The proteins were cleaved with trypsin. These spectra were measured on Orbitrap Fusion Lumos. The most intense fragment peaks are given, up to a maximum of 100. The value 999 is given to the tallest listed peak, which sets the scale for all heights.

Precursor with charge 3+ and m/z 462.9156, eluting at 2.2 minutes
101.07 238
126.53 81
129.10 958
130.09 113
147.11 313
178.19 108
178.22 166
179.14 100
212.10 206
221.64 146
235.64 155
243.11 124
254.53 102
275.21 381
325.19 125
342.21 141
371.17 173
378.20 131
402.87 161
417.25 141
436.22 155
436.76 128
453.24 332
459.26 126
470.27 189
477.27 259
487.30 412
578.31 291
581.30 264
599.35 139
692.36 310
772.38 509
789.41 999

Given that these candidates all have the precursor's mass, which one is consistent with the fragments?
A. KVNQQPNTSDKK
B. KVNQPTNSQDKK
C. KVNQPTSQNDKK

KVNQQPNTSDKK (A).

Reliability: 0.99
Ion assignments:
y7 789.41
y1-H2O 129.10
y7-NH3 772.38
y2 275.21
b4-NH3 453.24
y1 147.11
y6 692.36
y5 578.31
b5-NH3 581.30
y4 477.27
imm. Q 101.07
internal-PN 212.10
b4 470.27
internal-NQQ 371.17
b4++ 235.64
b3 342.21
y4-H2O 459.26
b3-NH3 325.19
internal-NQ 243.11
y1-NH3 130.09